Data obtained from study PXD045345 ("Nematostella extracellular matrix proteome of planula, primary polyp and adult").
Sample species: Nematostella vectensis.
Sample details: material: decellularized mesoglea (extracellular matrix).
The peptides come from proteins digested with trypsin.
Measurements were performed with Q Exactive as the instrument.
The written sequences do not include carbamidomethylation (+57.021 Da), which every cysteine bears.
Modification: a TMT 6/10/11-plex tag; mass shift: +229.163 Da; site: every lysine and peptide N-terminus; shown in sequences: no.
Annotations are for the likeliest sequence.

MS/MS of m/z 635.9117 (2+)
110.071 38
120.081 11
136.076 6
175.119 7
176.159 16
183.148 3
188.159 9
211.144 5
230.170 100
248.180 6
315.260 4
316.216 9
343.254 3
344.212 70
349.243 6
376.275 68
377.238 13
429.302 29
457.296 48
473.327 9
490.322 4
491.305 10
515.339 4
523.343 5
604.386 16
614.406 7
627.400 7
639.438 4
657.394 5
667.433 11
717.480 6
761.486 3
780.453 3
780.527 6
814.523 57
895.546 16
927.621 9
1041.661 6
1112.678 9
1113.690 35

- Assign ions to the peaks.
  int. LP-CO 183.148
int. LP 211.144
cleaved tag 230.170
a(1) 316.216
b(1) 344.212
y(1) 376.275
a(2) 429.302
b(2) 457.296
y(2) 491.305
y(3) 604.386
precursor-NH3++ 627.400
a(4) 639.438
b(4) 667.433
y(4) 717.480
b(5) 780.527
y(5) 814.523
b(6) 895.546
y(6) 927.621

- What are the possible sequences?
  NLPILDK (0.99)

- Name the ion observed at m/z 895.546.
  The ion b(6) accounts for m/z 895.546: the first 6 residues (NLPILD), charge 1+.

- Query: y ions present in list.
  y1, y2, y3, y4, y5 and y6.

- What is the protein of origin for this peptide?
  Microtubule-associated proteins 1A/1B light chain 3A (NEMVEDRAFT_v1g121733, A7SKK3), residues 32 to 38.